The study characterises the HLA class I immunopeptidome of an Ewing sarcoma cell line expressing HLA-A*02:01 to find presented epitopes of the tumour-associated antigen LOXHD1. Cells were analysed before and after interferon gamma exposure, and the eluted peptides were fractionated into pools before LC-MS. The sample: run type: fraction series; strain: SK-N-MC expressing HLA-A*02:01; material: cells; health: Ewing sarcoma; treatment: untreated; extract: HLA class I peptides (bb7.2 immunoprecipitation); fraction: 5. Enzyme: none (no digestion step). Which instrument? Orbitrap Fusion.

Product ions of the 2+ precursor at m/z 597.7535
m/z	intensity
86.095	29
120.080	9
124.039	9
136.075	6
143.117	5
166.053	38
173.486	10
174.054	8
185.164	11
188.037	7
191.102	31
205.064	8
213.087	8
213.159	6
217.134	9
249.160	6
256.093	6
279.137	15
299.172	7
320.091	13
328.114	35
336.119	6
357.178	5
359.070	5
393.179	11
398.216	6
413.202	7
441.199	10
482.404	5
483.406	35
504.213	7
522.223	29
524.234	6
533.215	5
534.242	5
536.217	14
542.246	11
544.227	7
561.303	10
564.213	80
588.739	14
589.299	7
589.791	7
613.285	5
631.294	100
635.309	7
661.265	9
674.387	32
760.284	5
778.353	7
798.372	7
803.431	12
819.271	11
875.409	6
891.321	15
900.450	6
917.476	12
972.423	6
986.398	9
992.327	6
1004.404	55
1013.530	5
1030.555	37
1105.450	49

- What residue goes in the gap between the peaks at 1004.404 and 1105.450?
  With a residue mass of 101.048, threonine (T) matches the gap of 101.046.

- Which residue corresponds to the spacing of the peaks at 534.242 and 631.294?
  A gap of 97.052 fits proline (P), residue mass 97.053.

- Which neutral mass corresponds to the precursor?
  Take the m/z, subtract 1.00728, multiply what remains by 2, and you get 1193.492 Da.

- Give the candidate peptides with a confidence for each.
  GM[Oxidation]DPFPDDLTA, 99%

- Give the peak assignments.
  - 191.10: y2 +TA
- 534.24: y5 +DDL
- 631.29: y6 +P
- 875.41: y8 +PF
- 205.06: b2 +GM[Oxidation]
- 320.09: b3 +D
- 564.21: b5 +PF
- 661.27: b6 +P
- 891.32: b8 +DD
- 1004.40: b9 +L
- 1105.45: b10 +T
- 613.29: y6-H2O
- 972.42: y9-H2O
- 256.09: b3-CH4SO
- 986.40: b9-H2O
- 536.22: a5
- 213.09: int(DP)
- 328.11: int(PDD)
- 441.20: int(PDDL)
- 542.25: int(PDDLT)
- 86.10: imm L/I
- 120.08: imm F